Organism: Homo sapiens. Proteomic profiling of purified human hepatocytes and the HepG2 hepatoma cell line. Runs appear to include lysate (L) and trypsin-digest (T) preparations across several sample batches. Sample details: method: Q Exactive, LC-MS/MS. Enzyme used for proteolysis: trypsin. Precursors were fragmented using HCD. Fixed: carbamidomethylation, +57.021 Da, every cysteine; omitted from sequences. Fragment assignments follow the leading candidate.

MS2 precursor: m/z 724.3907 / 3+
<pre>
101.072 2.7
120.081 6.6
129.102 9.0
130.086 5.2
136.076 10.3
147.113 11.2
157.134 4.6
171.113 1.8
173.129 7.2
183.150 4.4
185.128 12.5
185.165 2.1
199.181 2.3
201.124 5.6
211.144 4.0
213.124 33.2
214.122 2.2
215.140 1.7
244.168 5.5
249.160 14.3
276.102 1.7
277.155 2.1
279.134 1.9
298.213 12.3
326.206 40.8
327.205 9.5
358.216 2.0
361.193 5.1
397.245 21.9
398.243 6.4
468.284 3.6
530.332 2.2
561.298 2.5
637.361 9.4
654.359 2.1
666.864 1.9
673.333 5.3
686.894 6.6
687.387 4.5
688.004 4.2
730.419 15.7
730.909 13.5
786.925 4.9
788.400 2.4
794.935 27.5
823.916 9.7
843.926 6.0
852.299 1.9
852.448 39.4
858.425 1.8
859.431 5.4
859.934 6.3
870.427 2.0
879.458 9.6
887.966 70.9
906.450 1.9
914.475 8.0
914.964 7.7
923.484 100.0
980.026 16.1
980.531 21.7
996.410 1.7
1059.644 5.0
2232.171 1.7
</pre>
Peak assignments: 101.07 (immonium Q), 129.10 (y1-18), 130.09 (y1-17), 147.11 (y1), 185.13 (a2), 213.12 (b2), 298.21 (a3), 326.21 (b3), 397.25 (b4), 468.28 (b5), 637.36 (y11(2+)), 686.89 (y12(2+)), 730.42 (y13(2+)), 794.94 (y14(2+)), 843.93 (y15-17(2+)), 852.45 (y15(2+)), 879.46 (y16-17(2+)), 887.97 (y16(2+)), 914.48 (y17-18(2+)), 914.96 (y17-17(2+)), 923.48 (y17(2+)), 980.03 (y18(2+)), 980.53 (y18(2+) isotope)
Plausible peptides:
- (ac)-GILAADESVGTMGNRLQRIK (strong, 90%)
Mods: acetylation on the N-terminus
Formula: C91H159N29O30S
Calculated monoisotopic mass: 2170.1528 Da
Intensity explained: 73%
Bond coverage: 9 of 19
Organism: Homo sapiens
Precursor neutral mass: 2170.150 Da
Order not fixed by the main ion series: G1-I2, G10-I19